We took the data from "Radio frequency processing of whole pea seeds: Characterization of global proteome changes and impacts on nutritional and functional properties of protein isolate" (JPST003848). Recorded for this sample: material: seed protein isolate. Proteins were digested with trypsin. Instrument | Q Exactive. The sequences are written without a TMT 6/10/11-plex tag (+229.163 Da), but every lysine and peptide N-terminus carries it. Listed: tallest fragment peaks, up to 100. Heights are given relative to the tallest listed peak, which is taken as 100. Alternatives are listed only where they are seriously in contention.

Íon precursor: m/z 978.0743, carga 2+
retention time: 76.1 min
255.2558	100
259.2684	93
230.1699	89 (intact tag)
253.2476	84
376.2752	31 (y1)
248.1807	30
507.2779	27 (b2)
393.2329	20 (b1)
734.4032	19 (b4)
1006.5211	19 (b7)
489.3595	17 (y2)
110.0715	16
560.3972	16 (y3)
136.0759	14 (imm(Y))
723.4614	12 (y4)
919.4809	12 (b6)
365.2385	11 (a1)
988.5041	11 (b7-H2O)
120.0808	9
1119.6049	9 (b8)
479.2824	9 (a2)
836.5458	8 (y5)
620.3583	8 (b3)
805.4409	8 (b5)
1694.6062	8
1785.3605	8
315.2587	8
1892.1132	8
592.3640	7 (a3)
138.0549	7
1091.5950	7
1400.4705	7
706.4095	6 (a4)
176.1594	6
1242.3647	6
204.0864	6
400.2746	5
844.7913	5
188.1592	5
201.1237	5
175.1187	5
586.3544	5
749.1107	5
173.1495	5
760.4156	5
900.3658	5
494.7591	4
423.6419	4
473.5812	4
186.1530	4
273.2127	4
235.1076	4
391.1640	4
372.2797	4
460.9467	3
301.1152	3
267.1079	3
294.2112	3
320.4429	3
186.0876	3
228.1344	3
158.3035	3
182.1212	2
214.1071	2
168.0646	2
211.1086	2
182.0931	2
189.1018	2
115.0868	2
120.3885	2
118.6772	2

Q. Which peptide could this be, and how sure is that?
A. YNLNANSIIYALK (prob. 99%)

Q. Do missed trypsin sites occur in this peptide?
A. No missed cleavages.

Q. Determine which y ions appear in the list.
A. y1, y2, y3, y4 and y5.